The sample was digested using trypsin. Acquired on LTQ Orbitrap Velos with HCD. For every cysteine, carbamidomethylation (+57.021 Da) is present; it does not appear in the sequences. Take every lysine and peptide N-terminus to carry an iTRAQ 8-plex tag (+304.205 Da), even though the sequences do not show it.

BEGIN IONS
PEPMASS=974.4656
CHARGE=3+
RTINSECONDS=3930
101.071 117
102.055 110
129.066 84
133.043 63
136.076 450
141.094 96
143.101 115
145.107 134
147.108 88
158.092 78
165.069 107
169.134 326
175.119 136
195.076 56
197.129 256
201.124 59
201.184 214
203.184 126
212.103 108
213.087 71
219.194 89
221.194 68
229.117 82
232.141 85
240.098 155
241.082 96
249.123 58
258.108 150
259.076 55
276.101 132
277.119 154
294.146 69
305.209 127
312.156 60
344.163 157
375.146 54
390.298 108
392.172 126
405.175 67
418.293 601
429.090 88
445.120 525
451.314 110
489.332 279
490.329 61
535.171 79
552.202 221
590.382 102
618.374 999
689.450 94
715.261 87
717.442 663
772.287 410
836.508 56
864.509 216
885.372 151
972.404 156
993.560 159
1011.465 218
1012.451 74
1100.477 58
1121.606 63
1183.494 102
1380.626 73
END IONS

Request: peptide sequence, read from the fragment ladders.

The neutral mass is 2920.375 Da for the 3+ precursor at m/z 974.4656.

y ions in order from the C-terminus, measured from water plus a proton (19.018):
y1 175.119: +156.101 = R
y2 232.141: +57.022 = G
y3 392.172: +160.031 = C(+57.02)
y4 552.202: +160.030 = C(+57.02)
y5 715.261: +163.059 = Y
y6 772.287: +57.026 = G
y7 885.372: +113.085 = L/I
y8 972.404: +87.032 = S
y9 1100.477: +128.073 = Q
MH+ exceeds the last y ion by 1820.91, corresponding to a stretch of undetermined residues

We read the b series from the N-terminus, starting from a proton (1.007):
b1 418.293: +417.286 = L/I with the terminal +304.21
b2 489.332: +71.039 = A
b3 618.374: +129.042 = E
b4 717.442: +99.068 = V
b5 864.509: +147.067 = F
b6 993.560: +129.051 = E
b7 1121.606: +128.046 = Q

Joining the ladders at b 1121.606 and y 1100.477: 700.31 = a stretch of undetermined residues

Together the steps give LAEVFEQ(700.31 Da)QSLGYCCGR, with each open stretch written as its mass. L is written for L/I.

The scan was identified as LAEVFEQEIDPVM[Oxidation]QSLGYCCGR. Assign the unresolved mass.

700.31 = EIDPVM[Oxidation] (calculated 700.310)
The peptide's calculated mass is 2920.371 Da.

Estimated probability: 0.99
Peak annotations:
immonium Q	101.071
immonium E	102.055
immonium C(cam)	133.043
immonium Y	136.076
y1-NH3	158.092
int(PV-CO)	169.134
y1	175.119
int(PV)	197.129
int(SL)	201.124
int(DP)	213.087
int(EV)	229.117
y2	232.141
int(EQ-H2O)	240.098
int(FE-CO)	249.123
int(EQ)	258.108
int(M[Oxidation]Q)	276.101
int(FE)	277.119
cleaved tag	305.209
int(DPV)	312.156
int(PVM[Oxidation])	344.163
y3-NH3	375.146
a1	390.298
y3	392.172
int(FEQ)	405.175
b1	418.293
b2	489.332
b2 iso1	490.329
y4-NH3	535.171
y4	552.202
a3	590.382
b3	618.374
a4	689.450
y5	715.261
b4	717.442
y6	772.287
a5	836.508
b5	864.509
y7	885.372
y8	972.404
b6	993.560
y9	1100.477
b7	1121.606
y10-CH4SO	1183.494